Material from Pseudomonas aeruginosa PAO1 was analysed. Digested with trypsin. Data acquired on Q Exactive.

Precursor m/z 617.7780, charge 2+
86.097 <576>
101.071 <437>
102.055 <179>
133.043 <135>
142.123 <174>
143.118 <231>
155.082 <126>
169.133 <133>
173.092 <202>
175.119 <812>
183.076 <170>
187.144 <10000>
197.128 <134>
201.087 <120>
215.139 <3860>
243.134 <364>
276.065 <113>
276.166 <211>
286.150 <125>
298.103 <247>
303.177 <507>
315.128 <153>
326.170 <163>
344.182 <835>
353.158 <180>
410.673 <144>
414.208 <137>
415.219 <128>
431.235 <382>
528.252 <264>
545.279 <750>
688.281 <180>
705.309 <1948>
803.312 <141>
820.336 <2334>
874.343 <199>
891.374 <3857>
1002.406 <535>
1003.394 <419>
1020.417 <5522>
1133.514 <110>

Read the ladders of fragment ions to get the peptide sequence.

Neutral precursor mass: 1233.541 Da, from m/z 617.7780 at charge 2+.

y series, reading in from the C-terminus, initial value water plus a proton (19.018):
y1 175.119: +156.101 = R
y2 303.177: +128.058 = Q
y3 431.235: +128.058 = Q
y4 545.279: +114.044 = N
y5 705.309: +160.030 = C(+57.02)
y6 820.336: +115.027 = D
y7 891.374: +71.038 = A
y8 1020.417: +129.043 = E
Spacing between the final y ion and MH+: 214.13 = perhaps L/I + T (order unknown)

b series, N-terminal end first, starting from the mass of a proton (1.007):
b2 215.139: +214.132 = perhaps L/I + T (order unknown)
b3 344.182: +129.043 = E
b4 415.219: +71.037 = A

Reading, N- to C-terminus: {214.132}EADC(cam)NQQR (unresolved stretches are given as masses).

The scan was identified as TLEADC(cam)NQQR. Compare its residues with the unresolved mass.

TL weighs 214.132, for the gap of 214.132.
Peptide mass: 1233.541 Da (calculated).

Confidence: 99%
Fragment ions: immonium L/I 86.097, immonium Q 101.071, immonium E 102.055, immonium C(cam) 133.043, internal-EA-CO 173.092, y1 175.119, internal-EA-H2O 183.076, a2 187.144, b2-H2O 197.128, internal-EA 201.087, b2 215.139, internal-LE 243.134, internal-DC(cam) 276.065, y2-NH3 286.150, y2 303.177, b3-H2O 326.170, b3 344.182, y5 2+ 353.158, y6 2+ 410.673, y3-NH3 414.208, b4 415.219, y3 431.235, y4-NH3 528.252, y4 545.279, y5-NH3 688.281, y5 705.309, y6-NH3 803.312, y6 820.336, y7-NH3 874.343, y7 891.374, y8-H2O 1002.406, y8-NH3 1003.394, y8 1020.417